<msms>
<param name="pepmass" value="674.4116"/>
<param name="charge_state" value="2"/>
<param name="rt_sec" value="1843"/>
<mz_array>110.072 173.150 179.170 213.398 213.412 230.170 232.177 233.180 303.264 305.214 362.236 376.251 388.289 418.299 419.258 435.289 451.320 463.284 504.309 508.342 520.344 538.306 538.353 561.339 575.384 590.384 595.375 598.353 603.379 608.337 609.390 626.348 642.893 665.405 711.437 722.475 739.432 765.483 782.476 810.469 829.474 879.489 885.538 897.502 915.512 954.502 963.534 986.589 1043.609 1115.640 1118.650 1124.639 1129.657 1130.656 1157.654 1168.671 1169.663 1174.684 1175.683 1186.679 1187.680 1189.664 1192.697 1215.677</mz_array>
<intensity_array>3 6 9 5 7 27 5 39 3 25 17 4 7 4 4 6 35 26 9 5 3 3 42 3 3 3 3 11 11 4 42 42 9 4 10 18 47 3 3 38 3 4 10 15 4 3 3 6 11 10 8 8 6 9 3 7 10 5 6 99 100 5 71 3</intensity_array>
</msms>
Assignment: [TMTpro]-GTYLASK[TMTpro]
Confidence: very strong, 99%
Molecular formula: C49[13C]14H104N10[15N]4O17; Calculated monoisotopic mass: 1346.8055 Da; Precursor mass error: +2.3 ppm; Explained intensity: 43%; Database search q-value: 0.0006; Species: Homo sapiens; Observed mass: 1346.809 Da; Stretches of unproven order: none
Assignments:
mz,ion
739.432,b4
626.348,b3
538.353,y2
609.390,y3
810.469,b5
451.320,y1
463.284,b2
305.214,cleaved tag
722.475,y4
362.236,b1
897.502,b6
598.353,a3
885.538,y5
711.437,a4
986.589,y6
435.289,a2
608.337,b3-H2O
665.405,precursor-H2O(2+)
879.489,b6-H2O
782.476,a5
520.344,y2-H2O

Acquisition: The sample material stems from Homo sapiens. Experimental condition: material: cells; health: childhood B cell precursor acute lymphoblastic leukemia; extract: soluble protein after heat treatment; fraction: 57. The protease used was trypsin. The peptide ions were fragmented by HCD; the mass spectrometer was Q Exactive HF.